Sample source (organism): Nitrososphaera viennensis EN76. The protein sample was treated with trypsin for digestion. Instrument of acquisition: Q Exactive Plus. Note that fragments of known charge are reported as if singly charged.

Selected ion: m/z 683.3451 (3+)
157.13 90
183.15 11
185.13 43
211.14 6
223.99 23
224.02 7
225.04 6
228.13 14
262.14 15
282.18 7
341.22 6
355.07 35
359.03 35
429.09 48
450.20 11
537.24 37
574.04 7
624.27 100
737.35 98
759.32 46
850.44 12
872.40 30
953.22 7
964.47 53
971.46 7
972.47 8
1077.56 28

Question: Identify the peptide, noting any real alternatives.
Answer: ALEDSGADIVLNLISSGMDK
Reliability: near certain

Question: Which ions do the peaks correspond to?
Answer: 262.14 (y2+) | 450.20 (y4+) | 537.24 (y5+) | 624.27 (y6+) | 737.35 (y7+) | 850.44 (y8+) | 964.47 (y9+) | 1077.56 (y10+) | 185.13 (b2+) | 759.32 (b8+) | 872.40 (b9+) | 971.46 (b10+) | 157.13 (a2+) | 228.13 (internal LN) | 341.22 (internal LNL)

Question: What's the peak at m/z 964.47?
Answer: What appears at m/z 964.47 is y9+, namely the last 9 residues (NLISSGMDK), charge 1+.

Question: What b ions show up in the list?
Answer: b2, b8, b9 and b10.